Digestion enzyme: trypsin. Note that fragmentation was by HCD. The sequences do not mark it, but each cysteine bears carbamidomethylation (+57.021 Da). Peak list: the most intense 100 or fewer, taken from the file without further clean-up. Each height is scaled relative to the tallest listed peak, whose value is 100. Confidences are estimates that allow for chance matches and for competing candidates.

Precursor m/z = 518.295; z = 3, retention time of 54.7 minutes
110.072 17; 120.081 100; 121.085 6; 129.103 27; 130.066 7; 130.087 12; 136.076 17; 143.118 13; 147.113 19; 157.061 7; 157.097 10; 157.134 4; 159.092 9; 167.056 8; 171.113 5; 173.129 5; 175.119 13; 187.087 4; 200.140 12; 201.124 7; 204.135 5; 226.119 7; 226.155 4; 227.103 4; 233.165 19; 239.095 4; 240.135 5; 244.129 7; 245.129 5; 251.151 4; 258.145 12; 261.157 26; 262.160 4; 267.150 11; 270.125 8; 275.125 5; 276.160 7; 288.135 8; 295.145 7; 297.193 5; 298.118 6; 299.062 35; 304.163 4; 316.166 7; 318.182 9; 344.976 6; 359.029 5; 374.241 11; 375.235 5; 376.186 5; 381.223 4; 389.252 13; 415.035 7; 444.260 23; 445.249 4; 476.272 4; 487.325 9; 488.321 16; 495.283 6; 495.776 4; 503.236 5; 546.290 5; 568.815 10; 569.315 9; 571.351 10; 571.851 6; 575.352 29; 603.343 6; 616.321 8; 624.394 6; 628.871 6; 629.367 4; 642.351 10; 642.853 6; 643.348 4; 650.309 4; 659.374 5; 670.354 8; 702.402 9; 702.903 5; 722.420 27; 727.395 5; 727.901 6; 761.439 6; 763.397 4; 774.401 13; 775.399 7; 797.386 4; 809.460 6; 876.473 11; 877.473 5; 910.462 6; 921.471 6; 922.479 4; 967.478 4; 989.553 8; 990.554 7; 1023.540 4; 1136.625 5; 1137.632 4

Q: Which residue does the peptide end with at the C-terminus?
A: That is lysine (K).

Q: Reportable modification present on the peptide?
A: No.

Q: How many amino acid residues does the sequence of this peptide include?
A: 13 residues in total.

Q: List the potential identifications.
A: VGLFFLDHHLINK 99%

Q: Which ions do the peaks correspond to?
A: 147.113 y1 | 261.157 y2 | 374.241 y3 | 487.325 y4 | 624.394 y5 | 761.439 y6 | 381.223 y6^2+ | 876.473 y7 | 989.553 y8 | 495.283 y8^2+ | 1136.625 y9 | 568.815 y9^2+ | 642.351 y10^2+ | 727.395 y12^2+ | 157.097 b2 | 130.087 y1-NH3 | 244.129 y2-NH3 | 129.103 a2 | 318.182 internal GLF | 376.186 internal FLD | 503.236 internal LDHH | 110.072 imm. H | 120.081 imm. F | 121.085 imm. F 13C | 262.160 y2 13C | 569.315 y9^2+ 13C | 642.853 y10^2+ 13C | 727.901 y12^2+ 13C | 877.473 y7 13C | 990.554 y8 13C | 1137.632 y9 13C

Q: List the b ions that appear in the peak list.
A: b2.